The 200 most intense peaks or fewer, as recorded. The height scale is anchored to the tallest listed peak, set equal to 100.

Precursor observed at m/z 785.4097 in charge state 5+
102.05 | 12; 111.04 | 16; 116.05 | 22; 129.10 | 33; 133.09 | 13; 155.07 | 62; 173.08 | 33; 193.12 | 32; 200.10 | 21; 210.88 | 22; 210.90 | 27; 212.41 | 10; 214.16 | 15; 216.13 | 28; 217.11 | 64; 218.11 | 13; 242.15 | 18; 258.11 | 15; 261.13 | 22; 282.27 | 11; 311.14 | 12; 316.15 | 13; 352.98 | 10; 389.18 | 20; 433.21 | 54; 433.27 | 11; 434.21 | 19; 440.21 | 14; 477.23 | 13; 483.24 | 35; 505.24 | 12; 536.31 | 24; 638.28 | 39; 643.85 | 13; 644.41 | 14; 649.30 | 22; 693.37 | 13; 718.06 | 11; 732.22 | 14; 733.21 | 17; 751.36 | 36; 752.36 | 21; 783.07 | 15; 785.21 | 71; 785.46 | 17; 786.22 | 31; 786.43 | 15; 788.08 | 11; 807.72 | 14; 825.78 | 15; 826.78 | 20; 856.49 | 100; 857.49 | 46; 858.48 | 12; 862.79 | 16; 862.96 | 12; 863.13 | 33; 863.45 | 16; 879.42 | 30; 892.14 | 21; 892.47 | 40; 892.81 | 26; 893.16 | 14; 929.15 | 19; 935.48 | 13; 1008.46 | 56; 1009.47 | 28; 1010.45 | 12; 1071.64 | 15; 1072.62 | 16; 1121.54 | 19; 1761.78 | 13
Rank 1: no peptide assigned

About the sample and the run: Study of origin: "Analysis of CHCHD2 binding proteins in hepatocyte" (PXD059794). organism=Mus musculus. The sample: material: primary hepatocytes; genotype: overexpression of human CHCHD2 (adenovirus); extract: co-immunoprecipitation eluate. The peptides result from digestion with trypsin. Acquisition was done on Q Exactive HF.